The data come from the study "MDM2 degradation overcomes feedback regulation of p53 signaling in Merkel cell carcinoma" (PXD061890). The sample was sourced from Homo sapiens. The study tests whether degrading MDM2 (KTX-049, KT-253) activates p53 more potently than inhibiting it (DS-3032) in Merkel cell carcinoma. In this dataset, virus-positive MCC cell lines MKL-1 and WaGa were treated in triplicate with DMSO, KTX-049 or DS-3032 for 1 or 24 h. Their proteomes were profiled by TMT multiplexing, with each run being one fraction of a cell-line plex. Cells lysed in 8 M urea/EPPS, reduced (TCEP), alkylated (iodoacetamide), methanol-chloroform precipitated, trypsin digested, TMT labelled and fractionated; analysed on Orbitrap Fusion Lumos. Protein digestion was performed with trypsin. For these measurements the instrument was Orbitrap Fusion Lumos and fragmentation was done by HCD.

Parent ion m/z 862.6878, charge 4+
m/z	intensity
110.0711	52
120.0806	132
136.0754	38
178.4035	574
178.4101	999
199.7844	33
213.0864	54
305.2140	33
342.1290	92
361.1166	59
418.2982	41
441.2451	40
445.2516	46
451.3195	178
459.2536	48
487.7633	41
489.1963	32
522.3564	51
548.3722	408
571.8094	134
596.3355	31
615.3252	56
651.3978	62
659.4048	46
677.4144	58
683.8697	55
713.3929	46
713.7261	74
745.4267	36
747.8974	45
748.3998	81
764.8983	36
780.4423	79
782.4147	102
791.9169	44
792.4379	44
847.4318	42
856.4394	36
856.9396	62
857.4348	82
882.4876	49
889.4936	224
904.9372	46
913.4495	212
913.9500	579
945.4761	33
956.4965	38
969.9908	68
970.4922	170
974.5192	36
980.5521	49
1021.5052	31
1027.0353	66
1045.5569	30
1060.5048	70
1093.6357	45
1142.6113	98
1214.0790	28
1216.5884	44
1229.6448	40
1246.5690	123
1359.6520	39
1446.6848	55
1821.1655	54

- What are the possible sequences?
  [+304.2071]-LYYHVLGTDQSEDILC[+57.0215]AEFPDEPK[+304.2071] [secure]

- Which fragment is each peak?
  451.3195 y1, 548.3722 y2, 677.4144 y3, 792.4379 y4, 889.4936 y5, 445.2516 y5++, 418.2982 b1, 441.2451 b4++, 980.5521 b5, 1093.6357 b6, 683.8697 b9++, 747.8974 b10++, 913.4495 b13++, 969.9908 b14++, 659.4048 y3-H2O, 782.4147 b11-H2O++, 904.9372 b13-NH3++, 342.1290 internal-PDE, 361.1166 internal-C[+57.0215]AE, 489.1963 internal-EFPD, 110.0711 immonium H, 120.0806 immonium F, 136.0754 immonium Y, 305.2140 intact tag

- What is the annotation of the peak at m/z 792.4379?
  What appears at m/z 792.4379 is y4, namely the last 4 residues (DEPK), charge 1+.

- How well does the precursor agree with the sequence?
  theoretical_mz=862.6873; error=+0.6 ppm.

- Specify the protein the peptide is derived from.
  Prolyl endopeptidase (PREP, P48147), residues 210 to 233.